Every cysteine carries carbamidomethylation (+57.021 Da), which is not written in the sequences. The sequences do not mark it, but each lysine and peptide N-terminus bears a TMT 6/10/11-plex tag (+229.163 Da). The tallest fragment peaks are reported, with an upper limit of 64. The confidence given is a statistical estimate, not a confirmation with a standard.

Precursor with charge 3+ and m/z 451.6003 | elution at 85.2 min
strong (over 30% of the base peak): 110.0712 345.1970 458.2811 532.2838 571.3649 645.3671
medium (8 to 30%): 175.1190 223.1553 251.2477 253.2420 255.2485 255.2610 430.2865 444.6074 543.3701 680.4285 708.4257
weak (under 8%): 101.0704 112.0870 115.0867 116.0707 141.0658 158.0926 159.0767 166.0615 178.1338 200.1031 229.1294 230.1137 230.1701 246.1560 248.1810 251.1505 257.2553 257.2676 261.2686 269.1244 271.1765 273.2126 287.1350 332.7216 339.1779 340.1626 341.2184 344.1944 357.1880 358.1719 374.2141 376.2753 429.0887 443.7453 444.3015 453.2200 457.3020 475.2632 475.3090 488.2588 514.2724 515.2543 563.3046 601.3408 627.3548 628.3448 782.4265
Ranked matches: {"DLLHIGTQAR": "99%"}
PTMs: only the fixed ones
Error: +1.2 ppm
Bond coverage: 9 of 9
Species: Cyprinodon variegatus
Precursor neutral mass: 1351.779 Da
Order not fixed by the main ion series: none
Assigned peaks:
- 175.1190: y1
- 246.1560: y2
- 374.2141: y3
- 475.2632: y4
- 532.2838: y5
- 645.3671: y6
- 782.4265: y7
- 345.1970: b1
- 458.2811: b2
- 571.3649: b3
- 708.4257: b4
- 158.0926: y1-NH3
- 229.1294: y2-NH3
- 357.1880: y3-NH3
- 514.2724: y5-H2O
- 515.2543: y5-NH3
- 627.3548: y6-H2O
- 628.3448: y6-NH3
- 430.2865: a2
- 543.3701: a3
- 680.4285: a4
- 141.0658: int GT-H2O
- 159.0767: int GT
- 200.1031: int QA
- 223.1553: int LH-CO
- 230.1137: int TQ
- 251.1505: int LH
- 269.1244: int GTQ-H2O
- 287.1350: int GTQ
- 358.1719: int GTQA
- 101.0704: immonium Q
- 110.0712: immonium H
- 112.0870: immonium R-NH3
- 230.1701: intact tag

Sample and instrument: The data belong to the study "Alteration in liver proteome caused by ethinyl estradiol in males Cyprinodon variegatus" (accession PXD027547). The sample was obtained from Cyprinodon variegatus. Experimental condition: run type: fraction series; material: liver; sex: male; TMT mix: 5 ethinyl estradiol 100 ng/L pools and 5 solvent control (DMSO) pools; time: 7 days exposure. Proteins were proteolysed with trypsin. Instrument = LTQ Orbitrap Elite.